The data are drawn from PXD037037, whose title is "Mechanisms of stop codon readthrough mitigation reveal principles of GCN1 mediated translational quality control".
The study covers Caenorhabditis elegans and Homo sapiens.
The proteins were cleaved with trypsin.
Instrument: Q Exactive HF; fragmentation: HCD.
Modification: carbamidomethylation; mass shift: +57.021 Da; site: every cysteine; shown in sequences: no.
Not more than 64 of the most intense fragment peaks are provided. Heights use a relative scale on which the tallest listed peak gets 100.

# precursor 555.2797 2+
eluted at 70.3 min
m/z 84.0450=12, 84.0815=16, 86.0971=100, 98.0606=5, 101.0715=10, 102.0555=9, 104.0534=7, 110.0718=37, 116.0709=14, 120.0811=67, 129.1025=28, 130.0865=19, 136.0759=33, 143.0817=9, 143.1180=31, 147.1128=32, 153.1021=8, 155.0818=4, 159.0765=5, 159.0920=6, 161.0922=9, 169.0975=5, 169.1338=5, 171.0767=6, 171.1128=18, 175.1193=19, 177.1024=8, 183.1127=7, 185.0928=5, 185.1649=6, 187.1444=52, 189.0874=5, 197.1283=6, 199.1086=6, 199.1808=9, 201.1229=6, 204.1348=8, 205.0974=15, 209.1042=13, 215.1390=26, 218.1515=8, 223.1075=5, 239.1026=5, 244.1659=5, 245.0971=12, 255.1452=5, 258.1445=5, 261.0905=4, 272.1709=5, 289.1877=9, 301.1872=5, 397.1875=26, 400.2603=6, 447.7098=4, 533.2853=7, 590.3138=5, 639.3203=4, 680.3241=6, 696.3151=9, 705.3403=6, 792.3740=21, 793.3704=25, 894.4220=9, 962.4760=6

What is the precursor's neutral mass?
1108.545 Da, from (m/z − 1.00728) × 2.

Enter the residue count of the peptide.
Its length is 11 residues.

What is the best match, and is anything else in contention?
{"FGISDATEAAK": "very strong, 99%"}

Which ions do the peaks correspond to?
imm E-H2O 84.0450; imm K-NH3 84.0815; imm L/I 86.0971; imm E 102.0555; imm F 120.0811; y1-H2O 129.1025; y1-NH3 130.0865; y1 147.1128; a2 177.1024; y2-NH3 201.1229; b2 205.0974; y2 218.1515; internal-GIS 258.1445; y3 289.1877; y6 590.3138; y7 705.3403; y8 792.3740; y10 962.4760